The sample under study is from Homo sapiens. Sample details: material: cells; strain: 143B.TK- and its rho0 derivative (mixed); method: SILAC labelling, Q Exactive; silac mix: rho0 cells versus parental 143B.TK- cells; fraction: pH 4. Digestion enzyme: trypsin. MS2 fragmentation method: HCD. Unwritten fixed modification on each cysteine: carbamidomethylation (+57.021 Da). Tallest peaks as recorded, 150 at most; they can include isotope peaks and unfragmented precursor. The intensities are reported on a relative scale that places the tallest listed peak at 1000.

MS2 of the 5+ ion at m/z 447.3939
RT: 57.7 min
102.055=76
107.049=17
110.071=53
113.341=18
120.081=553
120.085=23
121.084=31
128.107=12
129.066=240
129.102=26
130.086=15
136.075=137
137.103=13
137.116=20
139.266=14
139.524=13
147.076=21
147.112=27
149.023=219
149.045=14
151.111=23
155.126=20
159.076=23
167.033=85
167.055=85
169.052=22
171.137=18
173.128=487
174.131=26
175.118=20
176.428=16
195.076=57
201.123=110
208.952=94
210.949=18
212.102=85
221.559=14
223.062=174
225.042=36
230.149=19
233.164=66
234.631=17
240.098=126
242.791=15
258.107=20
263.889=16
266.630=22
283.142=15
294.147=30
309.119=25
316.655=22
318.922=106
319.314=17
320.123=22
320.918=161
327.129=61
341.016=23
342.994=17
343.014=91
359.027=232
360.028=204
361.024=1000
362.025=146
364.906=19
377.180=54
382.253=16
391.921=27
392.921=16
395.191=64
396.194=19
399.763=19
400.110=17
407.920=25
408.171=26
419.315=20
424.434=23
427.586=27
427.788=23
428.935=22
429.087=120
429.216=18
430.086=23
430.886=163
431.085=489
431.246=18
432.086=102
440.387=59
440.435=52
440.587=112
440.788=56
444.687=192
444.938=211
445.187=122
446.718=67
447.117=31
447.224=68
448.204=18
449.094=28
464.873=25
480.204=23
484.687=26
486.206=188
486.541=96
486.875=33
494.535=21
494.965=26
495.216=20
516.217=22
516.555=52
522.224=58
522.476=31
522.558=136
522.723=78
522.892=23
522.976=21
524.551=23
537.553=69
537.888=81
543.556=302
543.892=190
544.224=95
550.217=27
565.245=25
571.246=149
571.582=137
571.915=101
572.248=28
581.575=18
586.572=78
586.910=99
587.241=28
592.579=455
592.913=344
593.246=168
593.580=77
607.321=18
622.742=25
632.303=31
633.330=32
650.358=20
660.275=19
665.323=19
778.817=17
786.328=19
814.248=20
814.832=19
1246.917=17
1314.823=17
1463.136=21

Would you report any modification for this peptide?
Reportable modification: yes; oxidation on M17.

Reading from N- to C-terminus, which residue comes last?
It is lysine (K).

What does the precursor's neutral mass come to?
The neutral mass is 2231.933 Da, from (m/z − 1.00728) × 5.

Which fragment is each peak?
[(147.11, "y1"), (294.15, "y2"), (266.63, "y4++"), (660.28, "y10++"), (486.21, "y11+++"), (786.33, "y12++"), (524.55, "y12+++"), (814.83, "y13++"), (543.56, "y13+++"), (592.58, "y14+++"), (258.11, "b2"), (129.10, "y1-H2O"), (130.09, "y1-NH3"), (230.15, "y2-CH4SO"), (234.63, "y4-CH4SO++"), (240.10, "b2-H2O"), (327.13, "b3-H2O"), (102.06, "a1"), (320.12, "int(FGD)"), (110.07, "imm. H"), (120.08, "imm. F"), (121.08, "imm. F iso1"), (486.54, "y11+++ iso1"), (486.88, "y11+++ iso2"), (543.89, "y13+++ iso1"), (544.22, "y13+++ iso2"), (592.91, "y14+++ iso1"), (593.25, "y14+++ iso2"), (593.58, "y14+++ iso3")]

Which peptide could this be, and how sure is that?
* EQSIFGDHRDEEEETHM[Oxidation]K (0.99)